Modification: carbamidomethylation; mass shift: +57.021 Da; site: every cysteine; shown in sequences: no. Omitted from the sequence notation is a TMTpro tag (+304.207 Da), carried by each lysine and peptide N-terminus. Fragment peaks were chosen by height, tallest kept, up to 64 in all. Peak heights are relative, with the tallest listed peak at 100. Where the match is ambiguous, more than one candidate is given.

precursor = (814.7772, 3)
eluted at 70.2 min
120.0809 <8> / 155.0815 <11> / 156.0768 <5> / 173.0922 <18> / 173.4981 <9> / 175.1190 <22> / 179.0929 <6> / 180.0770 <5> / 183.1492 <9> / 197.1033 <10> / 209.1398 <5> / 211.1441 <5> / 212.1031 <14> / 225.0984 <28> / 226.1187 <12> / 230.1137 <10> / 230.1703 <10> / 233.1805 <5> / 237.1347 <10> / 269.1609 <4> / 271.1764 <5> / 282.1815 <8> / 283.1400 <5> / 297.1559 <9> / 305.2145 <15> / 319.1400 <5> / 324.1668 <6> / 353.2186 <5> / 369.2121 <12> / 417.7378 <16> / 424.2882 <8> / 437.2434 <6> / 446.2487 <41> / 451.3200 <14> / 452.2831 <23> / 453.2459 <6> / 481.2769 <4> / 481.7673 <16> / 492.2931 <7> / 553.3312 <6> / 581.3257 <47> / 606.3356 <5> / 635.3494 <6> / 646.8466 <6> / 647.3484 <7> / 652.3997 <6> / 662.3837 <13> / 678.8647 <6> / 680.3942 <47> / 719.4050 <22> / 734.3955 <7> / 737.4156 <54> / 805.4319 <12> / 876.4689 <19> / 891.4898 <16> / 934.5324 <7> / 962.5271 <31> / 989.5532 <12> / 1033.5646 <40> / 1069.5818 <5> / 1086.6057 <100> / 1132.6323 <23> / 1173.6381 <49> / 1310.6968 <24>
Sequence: FEVGPGAAVHSPLAAQNGFLR
Probability correct: 99%
Modifications: only the fixed ones; Molecular formula: C105[13C]7H173N29[15N]2O30; Precursor mass error: -1.7 ppm; Intensity explained: 83%; Organism: Rattus norvegicus; Measured neutral mass: 2441.310 Da; Order not fixed by the main ion series: P5-G6, G18-L20
Explained peaks: 120.0809 is imm(F), 155.0815 is internal-GP, 175.1190 is y1, 183.1492 is internal-PL-CO, 197.1033 is internal-HS-CO, 209.1398 is internal-VH-CO, 211.1441 is internal-PL, 212.1031 is internal-GPG, 225.0984 is internal-HS, 226.1187 is internal-PGA, 237.1347 is internal-VH, 271.1764 is y2-NH3, 282.1815 is internal-PLA, 283.1400 is internal-GPGA, 297.1559 is internal-PGAA, 305.2145 is intact tag, 319.1400 is internal-NGF, 324.1668 is internal-VHS, 353.2186 is internal-PLAA, 369.2121 is internal-SPLA, 424.2882 is a1, 452.2831 is b1, 481.2769 is internal-PLAAQ, 492.2931 is y4, 553.3312 is a2, 581.3257 is b2, 606.3356 is y5, 635.3494 is b10++, 646.8466 is y12-H2O++, 647.3484 is y12-H2O++ 13C, 652.3997 is a3, 662.3837 is b3-H2O, 678.8647 is b11++, 680.3942 is b3, 719.4050 is b4-H2O, 734.3955 is y6, 737.4156 is b4, 805.4319 is y7, 876.4689 is y8, 891.4898 is b6, 934.5324 is a7, 962.5271 is b7, 989.5532 is y9, 1033.5646 is b8, 1069.5818 is y10-NH3, 1086.6057 is y10, 1132.6323 is b9, 1173.6381 is y11, 1310.6968 is y12

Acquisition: The sample under study is from Rattus norvegicus. The digest was prepared with trypsin. Recorded with HCD fragmentation (instrument: Orbitrap Fusion).